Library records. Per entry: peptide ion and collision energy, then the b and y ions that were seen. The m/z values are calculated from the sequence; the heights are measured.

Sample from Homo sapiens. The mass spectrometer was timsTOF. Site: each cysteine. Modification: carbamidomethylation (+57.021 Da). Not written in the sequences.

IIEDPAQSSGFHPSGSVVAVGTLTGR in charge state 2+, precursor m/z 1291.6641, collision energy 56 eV
471.245 = 10000 b4
703.410 = 6216 y7
767.393 = 8379 b7
774.447 = 2703 y8
854.425 = 9189 b8
998.479 = 5947 b10
1282.606 = 3108 b12
1437.781 = 2837 y15

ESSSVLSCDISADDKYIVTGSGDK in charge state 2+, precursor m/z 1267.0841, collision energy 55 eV
319.161 = 7690 y3
463.215 = 3076 y5
564.262 = 10000 y6
663.331 = 7563 y7
776.415 = 7690 y8
1078.472 = 7178 b10
1165.504 = 3589 b11

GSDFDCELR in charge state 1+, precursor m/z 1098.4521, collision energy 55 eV
417.246 = 8105 y3
522.183 = 10000 b5
577.276 = 5791 y4
682.214 = 3157 b6
692.303 = 5156 y5
811.256 = 7686 b7
839.372 = 6001 y6
924.340 = 5366 b8

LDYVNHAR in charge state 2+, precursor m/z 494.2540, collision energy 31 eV
229.118 = 6001 b2
383.215 = 5112 y3
392.182 = 6221 b3
497.258 = 10000 y4
596.326 = 6445 y5
742.352 = 667 b6
759.390 = 7632 y6
874.417 = 7852 y7

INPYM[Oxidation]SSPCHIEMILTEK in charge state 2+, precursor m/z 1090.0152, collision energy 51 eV
325.187 = 6147 b3
377.203 = 8623 y3
490.287 = 5596 y4
603.371 = 10000 y5
635.286 = 3853 b5
734.412 = 5596 y6
809.350 = 2844 b7
863.454 = 7705 y7
976.538 = 3945 y8
1273.628 = 5044 y10
1370.681 = 4404 y11
1544.745 = 1009 y13

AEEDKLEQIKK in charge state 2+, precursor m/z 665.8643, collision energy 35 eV
201.087 = 9180 b2
275.208 = 4509 y2
330.130 = 6064 b3
445.157 = 8032 b4
516.350 = 2542 y4
573.251 = 4180 b5
645.393 = 7871 y5
686.336 = 6147 b6
758.477 = 5000 y6
815.378 = 6313 b7
886.572 = 4343 y7
943.437 = 5493 b8
1001.599 = 3936 y8
1056.521 = 10000 b9
1130.642 = 4917 y9

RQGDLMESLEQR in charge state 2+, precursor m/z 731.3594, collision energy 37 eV
303.178 = 8691 y2
545.304 = 9404 y4
632.336 = 4048 y5
761.379 = 8691 y6
830.383 = 9404 b7
1005.503 = 5596 y8
1159.541 = 4285 b10
1177.552 = 10000 y10

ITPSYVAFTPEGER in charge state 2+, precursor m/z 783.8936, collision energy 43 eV
215.139 = 287 b2
304.162 = 245 y2
361.183 = 2000 y3
399.224 = 306 b4
490.226 = 108 y4
562.287 = 428 b5
587.278 = 5459 y5
661.356 = 588 b6
688.326 = 5464 y6
732.393 = 532 b7
835.394 = 6294 y7
879.461 = 329 b8
906.432 = 10000 y8
980.509 = 235 b9
1005.500 = 4451 y9
1168.563 = 1232 y10
1255.595 = 1246 y11
1352.648 = 842 y12

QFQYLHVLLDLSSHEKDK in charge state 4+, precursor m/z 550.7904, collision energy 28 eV
262.140 = 3218 y2
390.235 = 6089 y3
415.704 = 8867 y7^2+
458.737 = 7563 b7^2+
519.277 = 3479 y4
567.256 = 6260 b4
586.301 = 9565 y10^2+
642.843 = 6958 y11^2+
656.336 = 10000 y5
743.368 = 3740 y6
817.399 = 7217 b6
830.400 = 7480 y7
943.484 = 4871 y8
1058.511 = 1740 y9

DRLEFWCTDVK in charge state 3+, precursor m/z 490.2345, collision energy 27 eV
246.181 = 1753 y2
361.208 = 2151 y3
385.219 = 2629 b3
462.256 = 3545 y4
514.262 = 10000 b4
622.286 = 8208 y5
661.330 = 7847 b5
661.795 = 398 b10^2+
808.366 = 837 y6
847.410 = 2151 b6
955.434 = 1475 y7
1223.515 = 359 b9

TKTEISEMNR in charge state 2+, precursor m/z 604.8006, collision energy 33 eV
230.150 = 4136 b2
289.162 = 2700 y2
331.198 = 3333 b3
460.240 = 3501 b4
549.245 = 2532 y4
573.324 = 2068 b5
636.277 = 4978 y5
660.356 = 2742 b6
749.361 = 5947 y6
878.404 = 5864 y7
979.451 = 10000 y8
1107.546 = 970 y9